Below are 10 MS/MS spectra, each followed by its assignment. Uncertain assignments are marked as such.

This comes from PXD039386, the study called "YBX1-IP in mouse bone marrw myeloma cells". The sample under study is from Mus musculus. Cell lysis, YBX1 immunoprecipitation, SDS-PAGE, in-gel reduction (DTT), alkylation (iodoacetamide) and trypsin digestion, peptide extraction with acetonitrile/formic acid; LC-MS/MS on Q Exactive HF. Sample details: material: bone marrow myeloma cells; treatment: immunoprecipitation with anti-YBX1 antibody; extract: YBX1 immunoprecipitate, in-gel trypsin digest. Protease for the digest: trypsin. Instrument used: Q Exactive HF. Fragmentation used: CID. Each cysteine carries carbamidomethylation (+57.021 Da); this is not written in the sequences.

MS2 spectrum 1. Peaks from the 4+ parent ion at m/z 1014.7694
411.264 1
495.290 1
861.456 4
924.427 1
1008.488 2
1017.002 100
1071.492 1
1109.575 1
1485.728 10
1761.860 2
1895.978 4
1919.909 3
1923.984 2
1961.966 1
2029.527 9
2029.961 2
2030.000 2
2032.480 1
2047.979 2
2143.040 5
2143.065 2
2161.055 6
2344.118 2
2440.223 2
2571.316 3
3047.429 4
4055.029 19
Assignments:
1485.728	y13
1761.860	b16
1895.978	y17
2029.961	b19-H2O
2047.979	b19
2143.040	b20-H2O
2161.055	b20
2440.223	b23-H2O
2571.316	b24
Candidate: DPLHTSAPEEFHTSVLQASIPSLLPPSVDVETCEKPK, 60% / none of these, 40%
Measured neutral mass: 4055.048 Da

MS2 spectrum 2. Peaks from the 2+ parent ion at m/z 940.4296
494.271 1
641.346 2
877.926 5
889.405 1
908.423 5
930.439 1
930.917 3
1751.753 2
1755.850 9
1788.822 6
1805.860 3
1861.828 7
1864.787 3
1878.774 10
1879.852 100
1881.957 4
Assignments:
494.271	b4
641.346	b5
908.423	parent-CH4SO++
1751.753	y13
1879.852	parent
Candidate: KDLHFLM[Oxidation]ECNHEYK, 60% / none of these, 40%
Measured neutral mass: 1878.845 Da

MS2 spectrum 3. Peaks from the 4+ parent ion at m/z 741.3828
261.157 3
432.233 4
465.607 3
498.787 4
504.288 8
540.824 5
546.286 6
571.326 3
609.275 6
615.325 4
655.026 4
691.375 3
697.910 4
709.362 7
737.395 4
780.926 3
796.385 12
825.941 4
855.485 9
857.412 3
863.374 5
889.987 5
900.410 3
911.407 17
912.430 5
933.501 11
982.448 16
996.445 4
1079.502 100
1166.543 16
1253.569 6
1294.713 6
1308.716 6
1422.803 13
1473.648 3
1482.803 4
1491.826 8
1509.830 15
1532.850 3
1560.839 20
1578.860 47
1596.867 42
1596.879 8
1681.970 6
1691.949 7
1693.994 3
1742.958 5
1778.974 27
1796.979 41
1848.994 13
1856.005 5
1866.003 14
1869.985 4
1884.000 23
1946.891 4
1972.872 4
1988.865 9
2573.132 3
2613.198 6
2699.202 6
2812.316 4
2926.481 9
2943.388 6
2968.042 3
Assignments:
546.286	y5
709.362	y6
796.385	y7
855.485	b17++
889.987	b18-H2O++
911.407	y8
933.501	b19-H2O++
982.448	y9
1079.502	y10
1166.543	y11
1253.569	y12
1422.803	b14
1491.826	b15-H2O
1509.830	b15
1578.860	b16-H2O
1596.867	b16
1691.949	b17-H2O
1778.974	b18-H2O
1796.979	b18
1866.003	b19-H2O
1884.000	b19
Candidate: KPPRPGAPGHLSNLSSISSPADSYNEGVK, 90%
Backbone bonds with an ion: 11 of 28 | Taxon: Mus musculus | Measured neutral mass: 2961.502 Da

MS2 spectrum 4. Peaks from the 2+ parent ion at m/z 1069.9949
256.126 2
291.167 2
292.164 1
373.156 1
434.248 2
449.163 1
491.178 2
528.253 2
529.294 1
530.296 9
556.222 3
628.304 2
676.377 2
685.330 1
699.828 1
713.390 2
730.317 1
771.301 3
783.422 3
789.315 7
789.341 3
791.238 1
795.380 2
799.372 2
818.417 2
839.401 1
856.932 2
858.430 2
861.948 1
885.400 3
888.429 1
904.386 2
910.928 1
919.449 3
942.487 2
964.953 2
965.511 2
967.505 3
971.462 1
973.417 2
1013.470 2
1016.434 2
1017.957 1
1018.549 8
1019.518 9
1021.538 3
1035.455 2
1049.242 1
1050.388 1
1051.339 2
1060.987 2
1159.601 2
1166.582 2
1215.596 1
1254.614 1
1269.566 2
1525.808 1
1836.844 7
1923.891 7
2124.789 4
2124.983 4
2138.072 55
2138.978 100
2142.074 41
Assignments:
771.301	b8-H2O
789.315	b8
885.400	y9
973.417	b10
1060.987	parent-H2O++
1166.582	y12
1836.844	y19
1923.891	y20
2138.978	parent
Candidate: NTSPACSAPSPALSYSSAGSAR, 60% / none of these, 40%
Measured neutral mass: 2137.975 Da

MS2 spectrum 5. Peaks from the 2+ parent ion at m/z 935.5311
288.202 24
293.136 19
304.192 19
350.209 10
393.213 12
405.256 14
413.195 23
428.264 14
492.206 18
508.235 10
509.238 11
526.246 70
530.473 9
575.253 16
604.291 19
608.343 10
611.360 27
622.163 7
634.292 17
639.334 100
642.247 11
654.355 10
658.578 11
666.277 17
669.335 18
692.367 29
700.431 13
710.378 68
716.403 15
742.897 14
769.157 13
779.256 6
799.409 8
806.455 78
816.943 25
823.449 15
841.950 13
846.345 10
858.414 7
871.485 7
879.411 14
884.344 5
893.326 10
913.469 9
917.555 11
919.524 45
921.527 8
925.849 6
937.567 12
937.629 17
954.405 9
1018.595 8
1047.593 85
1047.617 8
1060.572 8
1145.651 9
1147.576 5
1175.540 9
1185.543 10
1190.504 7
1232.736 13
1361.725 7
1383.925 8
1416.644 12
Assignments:
393.213	b4-H2O
508.235	b5-H2O
526.246	b5
639.334	b6
692.367	b7-H2O
710.378	b7
806.455	y6
823.449	b8
871.485	y15-NH3++
919.524	y7
1047.593	y8
Candidate: [Gln->pyro-Glu]-QVLSDLAIQIYQQLVR, 90%
Backbone bonds with an ion: 6 of 15 | Taxon: Mus musculus | Measured neutral mass: 1869.048 Da

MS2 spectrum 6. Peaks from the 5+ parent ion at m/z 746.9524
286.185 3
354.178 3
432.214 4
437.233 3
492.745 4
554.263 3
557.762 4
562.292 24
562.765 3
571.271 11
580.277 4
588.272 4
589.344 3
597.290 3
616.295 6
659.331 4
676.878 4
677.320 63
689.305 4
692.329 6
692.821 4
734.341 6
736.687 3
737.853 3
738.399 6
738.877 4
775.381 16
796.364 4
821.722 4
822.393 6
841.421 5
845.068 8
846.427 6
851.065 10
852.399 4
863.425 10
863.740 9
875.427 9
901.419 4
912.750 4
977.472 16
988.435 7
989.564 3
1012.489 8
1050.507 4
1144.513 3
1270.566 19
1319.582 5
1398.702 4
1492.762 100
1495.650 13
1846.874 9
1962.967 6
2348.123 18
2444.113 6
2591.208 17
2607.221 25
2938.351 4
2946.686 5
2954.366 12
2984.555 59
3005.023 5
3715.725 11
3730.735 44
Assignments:
286.185	y2-NH3
432.214	y8++
554.263	y10-NH3++
562.292	y5
562.765	y10++
571.271	b10++
616.295	b16+++
677.320	y6
692.329	b12++
775.381	y15-H2O++
821.722	b22+++
863.425	y8
875.427	b8
977.472	y9
1012.489	b9
1270.566	b11
1846.874	b16
2348.123	b21
2444.113	y23-NH3
2607.221	b24
2938.351	b27-NH3
3730.735	parent
Candidate: RPLGFGSCHEELYSGRPYGALDSGFNSVDSGDKR, 90%
Backbone bonds with an ion: 13 of 33 | Taxon: Mus musculus | Measured neutral mass: 3729.726 Da

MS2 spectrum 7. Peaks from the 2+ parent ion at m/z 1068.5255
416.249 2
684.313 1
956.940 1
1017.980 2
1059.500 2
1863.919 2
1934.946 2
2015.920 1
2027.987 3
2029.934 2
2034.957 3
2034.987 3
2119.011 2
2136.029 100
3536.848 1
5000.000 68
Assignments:
416.249	y4
684.313	b6
1059.500	parent-H2O++
1863.919	y17
1934.946	y18
2136.029	parent
Candidate: SNAPWQWSGPASHNSLPATK, 60% / none of these, 40%
Measured neutral mass: 2135.036 Da

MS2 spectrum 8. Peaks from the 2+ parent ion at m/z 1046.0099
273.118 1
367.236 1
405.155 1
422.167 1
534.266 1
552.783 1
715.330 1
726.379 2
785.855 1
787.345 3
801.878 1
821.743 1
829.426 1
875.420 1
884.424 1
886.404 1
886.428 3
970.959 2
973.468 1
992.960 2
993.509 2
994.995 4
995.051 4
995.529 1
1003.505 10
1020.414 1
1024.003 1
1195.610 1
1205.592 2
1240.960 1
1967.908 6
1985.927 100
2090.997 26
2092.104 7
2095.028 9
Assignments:
552.783	y10++
787.345	b8
886.404	b9
1003.505	y9
1205.592	y11
2090.997	parent
Candidate: [Acetyl]-SSDTSPAVVTTPPPPSM[Oxidation]PHK, 60% / none of these, 40%
Measured neutral mass: 2090.005 Da

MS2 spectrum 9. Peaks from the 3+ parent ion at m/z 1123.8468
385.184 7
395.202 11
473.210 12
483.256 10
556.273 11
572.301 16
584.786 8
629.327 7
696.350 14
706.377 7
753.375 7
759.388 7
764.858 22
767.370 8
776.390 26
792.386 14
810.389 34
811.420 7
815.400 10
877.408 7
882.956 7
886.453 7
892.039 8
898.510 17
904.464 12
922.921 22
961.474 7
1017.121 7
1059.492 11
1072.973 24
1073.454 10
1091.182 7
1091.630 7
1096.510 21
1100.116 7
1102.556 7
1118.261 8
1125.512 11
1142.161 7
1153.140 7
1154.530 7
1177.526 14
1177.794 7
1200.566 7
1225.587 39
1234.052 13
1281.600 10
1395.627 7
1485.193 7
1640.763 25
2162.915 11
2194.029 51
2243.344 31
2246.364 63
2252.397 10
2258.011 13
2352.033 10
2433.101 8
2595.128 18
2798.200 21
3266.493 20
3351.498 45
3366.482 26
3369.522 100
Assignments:
395.202	y3
556.273	y11++
572.301	b7
584.786	y12++
629.327	b8
696.350	y6
753.375	y7
776.390	b9
792.386	y17++
810.389	y8
815.400	b10-H2O
886.453	b11-H2O
904.464	b11
922.921	y20++
961.474	b12
1096.510	y23++
1225.587	y13
1640.763	y18
2352.033	y24
2798.200	y30
3369.522	parent
Candidate: ASSGVGLGFGAGGCPSYGFGGPGFGGPGFGGPGFGYR, 90%
Backbone bonds with an ion: 17 of 36 | Taxon: Mus musculus | Measured neutral mass: 3368.519 Da

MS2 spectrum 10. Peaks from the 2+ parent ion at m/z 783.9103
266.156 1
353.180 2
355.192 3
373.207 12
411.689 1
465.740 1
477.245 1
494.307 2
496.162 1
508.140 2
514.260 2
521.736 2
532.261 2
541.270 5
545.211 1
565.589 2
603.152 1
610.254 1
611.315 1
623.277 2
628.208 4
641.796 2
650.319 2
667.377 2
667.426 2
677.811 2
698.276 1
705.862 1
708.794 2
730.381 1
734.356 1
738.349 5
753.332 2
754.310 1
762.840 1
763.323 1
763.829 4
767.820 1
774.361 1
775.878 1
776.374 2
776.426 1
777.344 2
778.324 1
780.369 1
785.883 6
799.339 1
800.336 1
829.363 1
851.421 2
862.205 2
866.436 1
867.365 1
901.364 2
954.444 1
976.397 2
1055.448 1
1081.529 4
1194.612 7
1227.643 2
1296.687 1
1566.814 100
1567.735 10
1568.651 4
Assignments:
355.192	y3-H2O
373.207	y3
532.261	b9-H2O++
541.270	b9++
705.862	y12++
738.349	b6
851.421	b7
1081.529	b9
1194.612	b10
1566.814	parent
Candidate: RHELSDITELPEK, 90%
Backbone bonds with an ion: 5 of 12 | Taxon: Mus musculus | Measured neutral mass: 1565.806 Da